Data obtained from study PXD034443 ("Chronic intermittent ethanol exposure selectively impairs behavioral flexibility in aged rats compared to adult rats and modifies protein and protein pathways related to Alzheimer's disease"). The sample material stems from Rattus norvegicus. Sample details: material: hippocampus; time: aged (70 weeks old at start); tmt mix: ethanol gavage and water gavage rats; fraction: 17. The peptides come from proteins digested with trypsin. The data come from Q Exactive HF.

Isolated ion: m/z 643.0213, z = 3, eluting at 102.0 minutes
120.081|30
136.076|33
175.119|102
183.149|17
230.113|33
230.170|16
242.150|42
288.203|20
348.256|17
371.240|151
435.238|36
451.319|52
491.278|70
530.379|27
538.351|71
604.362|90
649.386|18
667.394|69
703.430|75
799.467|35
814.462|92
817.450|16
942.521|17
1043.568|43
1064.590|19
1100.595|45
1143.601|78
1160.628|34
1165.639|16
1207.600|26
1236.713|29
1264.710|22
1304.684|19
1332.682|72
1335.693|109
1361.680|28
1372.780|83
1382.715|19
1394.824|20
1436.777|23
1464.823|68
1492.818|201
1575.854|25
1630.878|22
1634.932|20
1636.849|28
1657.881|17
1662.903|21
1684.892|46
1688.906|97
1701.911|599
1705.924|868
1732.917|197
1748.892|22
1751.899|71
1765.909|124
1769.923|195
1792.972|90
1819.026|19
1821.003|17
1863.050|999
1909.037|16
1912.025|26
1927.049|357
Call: (+304.21)-GELVPLETVLDM(+15.99)LR plus a sodium ion in place of a proton (+21.982 Da), site not determined [about even]
Precursor neutral mass: 1926.042 Da
Peak annotations:
175.119 y1
288.203 y2
371.240 y3-CH4SO
435.238 y3
491.278 b2
604.362 b3
703.430 b4
799.467 y7-CH4SO
1064.590 b7
1160.628 y10-CH4SO
1165.639 b8
1207.600 y10-NH3
1236.713 a9
1264.710 b9
1372.780 y12-CH4SO
1436.777 y12
1464.823 a11
1492.818 b11
1575.854 b12-CH4SO
1927.049 parent